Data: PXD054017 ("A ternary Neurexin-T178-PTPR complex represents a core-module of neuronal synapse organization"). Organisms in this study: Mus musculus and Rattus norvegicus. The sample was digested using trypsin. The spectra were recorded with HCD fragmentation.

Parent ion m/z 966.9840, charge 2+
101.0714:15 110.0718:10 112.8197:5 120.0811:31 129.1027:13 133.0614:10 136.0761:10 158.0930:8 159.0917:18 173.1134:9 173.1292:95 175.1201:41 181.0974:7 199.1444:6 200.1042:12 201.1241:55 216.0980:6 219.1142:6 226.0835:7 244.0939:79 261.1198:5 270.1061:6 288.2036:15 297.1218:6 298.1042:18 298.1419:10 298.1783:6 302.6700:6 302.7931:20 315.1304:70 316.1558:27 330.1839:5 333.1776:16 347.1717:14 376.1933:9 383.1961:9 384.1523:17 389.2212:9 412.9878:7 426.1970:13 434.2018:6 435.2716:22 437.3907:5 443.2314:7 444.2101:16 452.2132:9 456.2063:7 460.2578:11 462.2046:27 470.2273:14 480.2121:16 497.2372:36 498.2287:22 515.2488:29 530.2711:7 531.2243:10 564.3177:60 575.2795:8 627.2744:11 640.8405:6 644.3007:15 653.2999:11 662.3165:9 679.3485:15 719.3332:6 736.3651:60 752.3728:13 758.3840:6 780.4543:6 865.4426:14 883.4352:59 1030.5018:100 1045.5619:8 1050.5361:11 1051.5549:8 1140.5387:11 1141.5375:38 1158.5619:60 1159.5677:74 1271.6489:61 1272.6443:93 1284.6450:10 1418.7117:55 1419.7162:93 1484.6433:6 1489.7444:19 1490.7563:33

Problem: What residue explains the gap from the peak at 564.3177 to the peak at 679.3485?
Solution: The residue matching the gap of 115.0308 is aspartate (D), residue mass 115.0269.

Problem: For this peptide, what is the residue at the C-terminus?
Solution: Arginine [R].

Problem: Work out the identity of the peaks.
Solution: 175.1201 (y1); 288.2036 (y2); 435.2716 (y3); 564.3177 (y4); 679.3485 (y5); 736.3651 (y6); 883.4352 (y7); 1030.5018 (y8); 1158.5619 (y9); 1271.6489 (y10); 1418.7117 (y11); 1489.7444 (y12); 201.1241 (b2); 316.1558 (b3); 444.2101 (b4); 515.2488 (b5); 662.3165 (b6); 1050.5361 (b9); 158.0930 (y1-NH3); 719.3332 (y6-NH3); 1140.5387 (y9-H2O); 1141.5375 (y9-NH3); 298.1419 (b3-H2O); 426.1970 (b4-H2O); 497.2372 (b5-H2O); 644.3007 (b6-H2O); 758.3840 (b7-NH3); 173.1292 (a2); 200.1042 (internal QA); 216.0980 (internal DQ-CO); 219.1142 (internal AF); 244.0939 (internal DQ); 315.1304 (internal DQA); 347.1717 (internal QAF); 389.2212 (internal FLQ); 460.2578 (internal QAFL); 101.0714 (imm. Q); 120.0811 (imm. F); 1159.5677 (y9 13C); 1272.6443 (y10 13C); 1419.7162 (y11 13C); 1490.7563 (y12 13C)

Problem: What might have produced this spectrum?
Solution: SIDQAFLQFFGDEFLR (99%)

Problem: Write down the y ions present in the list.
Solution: y1, y2, y3, y4, y5, y6, y7, y8, y9, y10, y11 and y12.

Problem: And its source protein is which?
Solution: Protein SCAI (Scai, Q8C8N2, Mus musculus), residues 523 to 538; number of other genes with the same peptide: 1.

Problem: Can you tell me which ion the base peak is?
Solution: m/z 1030.5018 is identified as y8, representing the last 8 residues (FFGDEFLR), charge 1+.

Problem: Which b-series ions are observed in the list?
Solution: b2, b3, b4, b5, b6 and b9.